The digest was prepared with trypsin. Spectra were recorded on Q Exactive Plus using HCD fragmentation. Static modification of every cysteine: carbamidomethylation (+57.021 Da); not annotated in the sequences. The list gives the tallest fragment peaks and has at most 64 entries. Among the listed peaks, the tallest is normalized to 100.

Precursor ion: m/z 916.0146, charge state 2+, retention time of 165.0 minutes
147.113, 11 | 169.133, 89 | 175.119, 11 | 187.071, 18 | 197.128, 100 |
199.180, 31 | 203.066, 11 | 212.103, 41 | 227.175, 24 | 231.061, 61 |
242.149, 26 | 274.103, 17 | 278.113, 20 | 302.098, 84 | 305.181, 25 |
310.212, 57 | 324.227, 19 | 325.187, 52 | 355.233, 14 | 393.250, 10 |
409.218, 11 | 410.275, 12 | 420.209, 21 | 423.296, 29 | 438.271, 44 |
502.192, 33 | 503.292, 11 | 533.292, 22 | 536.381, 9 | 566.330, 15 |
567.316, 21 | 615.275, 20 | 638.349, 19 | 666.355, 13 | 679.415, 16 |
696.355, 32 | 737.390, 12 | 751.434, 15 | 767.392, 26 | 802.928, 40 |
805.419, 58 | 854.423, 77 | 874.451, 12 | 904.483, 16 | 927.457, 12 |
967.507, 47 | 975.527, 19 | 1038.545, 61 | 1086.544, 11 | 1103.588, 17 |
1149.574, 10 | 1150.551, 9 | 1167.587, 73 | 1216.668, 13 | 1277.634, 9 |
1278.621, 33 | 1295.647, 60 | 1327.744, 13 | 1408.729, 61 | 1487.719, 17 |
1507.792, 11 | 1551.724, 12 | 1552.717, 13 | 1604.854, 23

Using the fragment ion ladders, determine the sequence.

With m/z 916.0146 and charge 2+, the precursor has a neutral mass of 1830.015 Da.

y series, read from the C-terminus, starting from water plus a proton (19.018):
y1 147.113: +128.095 = K
y3 305.181: +158.068 = a gap (could be A + S, or G + T, in either order)
y4 420.209: +115.028 = D
y5 533.292: +113.083 = L/I
y6 696.355: +163.063 = Y
y7 767.392: +71.037 = A
y8 854.423: +87.031 = S
y9 967.507: +113.084 = L/I
y10 1038.545: +71.038 = A
y11 1167.587: +129.042 = E
y12 1295.647: +128.060 = Q
y13 1408.729: +113.082 = L/I
y14 1507.792: +99.063 = V
y15 1604.854: +97.062 = P
The gap from the last y ion to the whole peptide (MH+) is 226.17, which corresponds to perhaps L/I + L/I

b ladder, read from the N-terminal end, beginning with a proton (1.007):
b2 227.175: +226.168 = perhaps L/I + L/I
b3 324.227: +97.052 = P
b4 423.296: +99.069 = V
b5 536.381: +113.085 = L/I

Sequence with mass gaps: [226.168]PVLQEALSAYLD[158.068]K. L = Leu or Ile.

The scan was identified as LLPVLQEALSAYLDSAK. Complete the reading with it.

LL accounts for the 226.168 gap (calc. 226.168).
SA accounts for the 158.068 gap (calc. 158.069).
Its calculated mass is 1830.014 Da, and the precursor gives 1830.015.

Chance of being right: 99%
Interpreted peaks: 147.11: y1, 169.13: internal PV-CO, 197.13: internal PV, 199.18: a2, 203.07: internal DS, 227.18: b2, 242.15: internal LQ, 274.10: internal DSA, 305.18: y3, 310.21: internal LPV, 324.23: b3, 420.21: y4, 423.30: b4, 438.27: internal PVLQ, 533.29: y5, 536.38: b5, 567.32: internal PVLQE, 638.35: internal PVLQEA, 696.36: y6, 767.39: y7, 802.93: y15(2+), 854.42: y8, 967.51: y9, 1038.55: y10, 1149.57: y11-H2O, 1150.55: y11-NH3, 1167.59: y11, 1277.63: y12-H2O, 1278.62: y12-NH3, 1295.65: y12, 1408.73: y13, 1507.79: y14, 1604.85: y15